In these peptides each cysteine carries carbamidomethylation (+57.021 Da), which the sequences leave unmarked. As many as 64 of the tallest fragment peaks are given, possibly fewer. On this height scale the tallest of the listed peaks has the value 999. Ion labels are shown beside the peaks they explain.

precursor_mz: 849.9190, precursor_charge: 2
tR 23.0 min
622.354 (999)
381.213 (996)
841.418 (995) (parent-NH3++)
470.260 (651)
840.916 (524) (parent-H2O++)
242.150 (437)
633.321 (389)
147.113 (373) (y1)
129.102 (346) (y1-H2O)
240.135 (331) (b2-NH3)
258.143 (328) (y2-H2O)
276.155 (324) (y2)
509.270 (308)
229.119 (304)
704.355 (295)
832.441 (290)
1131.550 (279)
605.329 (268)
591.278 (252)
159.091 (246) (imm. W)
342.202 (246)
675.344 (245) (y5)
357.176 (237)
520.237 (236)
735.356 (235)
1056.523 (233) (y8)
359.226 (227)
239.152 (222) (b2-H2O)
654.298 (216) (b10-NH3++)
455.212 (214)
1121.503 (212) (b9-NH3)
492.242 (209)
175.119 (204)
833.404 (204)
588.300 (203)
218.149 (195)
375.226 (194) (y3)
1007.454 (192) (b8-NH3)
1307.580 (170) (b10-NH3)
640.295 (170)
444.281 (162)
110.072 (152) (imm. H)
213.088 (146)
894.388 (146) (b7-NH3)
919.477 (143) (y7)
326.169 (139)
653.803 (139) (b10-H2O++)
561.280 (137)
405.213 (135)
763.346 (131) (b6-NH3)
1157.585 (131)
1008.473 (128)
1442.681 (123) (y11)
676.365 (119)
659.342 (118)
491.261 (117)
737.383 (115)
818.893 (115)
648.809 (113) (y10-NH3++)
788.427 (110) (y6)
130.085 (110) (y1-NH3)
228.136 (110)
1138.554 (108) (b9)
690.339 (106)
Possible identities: {"QKEQEHMINWVEK": "very strong, 99%"}
Mods: none
Share of listed intensity explained: 40%
Protein match: ATP synthase peripheral stalk subunit b, mitochondrial (ATP5PB, P13619)
Organism: Bos taurus

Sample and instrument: Origin (species): Bos taurus. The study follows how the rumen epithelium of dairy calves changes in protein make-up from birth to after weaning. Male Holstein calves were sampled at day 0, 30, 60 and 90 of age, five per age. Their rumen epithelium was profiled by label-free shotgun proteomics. Recorded for this sample: strain: Holstein; material: rumen epithelium. The digestion used trypsin. Spectra were recorded on Q Exactive HF using HCD fragmentation.